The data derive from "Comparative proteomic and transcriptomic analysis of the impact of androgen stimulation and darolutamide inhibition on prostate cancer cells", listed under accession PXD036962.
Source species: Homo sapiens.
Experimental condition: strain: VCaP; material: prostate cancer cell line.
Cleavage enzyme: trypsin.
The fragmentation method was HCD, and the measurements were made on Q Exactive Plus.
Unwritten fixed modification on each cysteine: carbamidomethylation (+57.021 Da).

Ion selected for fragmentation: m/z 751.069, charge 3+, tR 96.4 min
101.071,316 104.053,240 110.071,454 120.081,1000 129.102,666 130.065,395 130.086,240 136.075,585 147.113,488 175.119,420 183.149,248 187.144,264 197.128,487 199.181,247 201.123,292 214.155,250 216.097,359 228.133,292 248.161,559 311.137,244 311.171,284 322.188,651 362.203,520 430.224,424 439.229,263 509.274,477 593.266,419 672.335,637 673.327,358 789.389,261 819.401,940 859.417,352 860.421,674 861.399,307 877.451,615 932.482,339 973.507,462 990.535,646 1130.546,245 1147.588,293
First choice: QLGSHSPVALLNTLFYFNTK via the M+1 peak, probability 90%
Elemental formula: C105H160N26O29 | Share of listed intensity explained: 75% | From protein: Zinc finger MYM-type protein 2 (ZMYM2, Q9UBW7) | Protein's organism: Homo sapiens | Neutral mass: 2250.185 Da (M+1 peak) | Order not shown by the fragments: Q1-A9, L11-T13
Fragment assignments:
a1	101.07
immonium H	110.07
immonium F	120.08
y1-H2O	129.10
y1-NH3	130.09
immonium Y	136.08
y1	147.11
PV internal	197.13
a2	214.16
NT internal	216.10
LN internal	228.13
y2	248.16
FY internal	311.14
y3	362.20
b9-H2O 2+	430.22
b9 2+	439.23
y4	509.27
b6-NH3	593.27
y5	672.34
b8-NH3	789.39
y6	819.40
b9-NH3	860.42
b9	877.45
y7	932.48
b10-NH3	973.51
b10	990.54
y9-NH3	1130.55